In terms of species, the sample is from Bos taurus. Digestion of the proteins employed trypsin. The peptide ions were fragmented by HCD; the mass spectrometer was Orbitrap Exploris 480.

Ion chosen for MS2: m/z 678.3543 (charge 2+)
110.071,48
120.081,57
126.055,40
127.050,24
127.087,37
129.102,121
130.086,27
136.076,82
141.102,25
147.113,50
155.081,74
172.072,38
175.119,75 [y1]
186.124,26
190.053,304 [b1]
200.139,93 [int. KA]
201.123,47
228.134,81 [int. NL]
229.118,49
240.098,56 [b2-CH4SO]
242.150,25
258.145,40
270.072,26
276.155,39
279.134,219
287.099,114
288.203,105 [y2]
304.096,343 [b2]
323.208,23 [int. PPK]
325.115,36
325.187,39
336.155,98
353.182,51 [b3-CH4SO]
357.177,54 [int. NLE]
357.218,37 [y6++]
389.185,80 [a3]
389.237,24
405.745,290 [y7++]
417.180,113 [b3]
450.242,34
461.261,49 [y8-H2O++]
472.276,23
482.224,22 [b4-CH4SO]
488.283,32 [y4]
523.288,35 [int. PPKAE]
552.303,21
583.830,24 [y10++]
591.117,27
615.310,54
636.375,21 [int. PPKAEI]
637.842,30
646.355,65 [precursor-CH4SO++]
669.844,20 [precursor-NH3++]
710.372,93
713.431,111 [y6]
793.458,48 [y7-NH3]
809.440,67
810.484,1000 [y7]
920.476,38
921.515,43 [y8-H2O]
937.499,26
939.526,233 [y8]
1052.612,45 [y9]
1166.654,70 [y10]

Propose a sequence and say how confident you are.
(ac)-M(ox)NLEPPKAEIR 99%

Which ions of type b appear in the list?
b1, b2 and b3.

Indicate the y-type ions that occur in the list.
y1, y2, y4, y6, y7, y8, y9 and y10.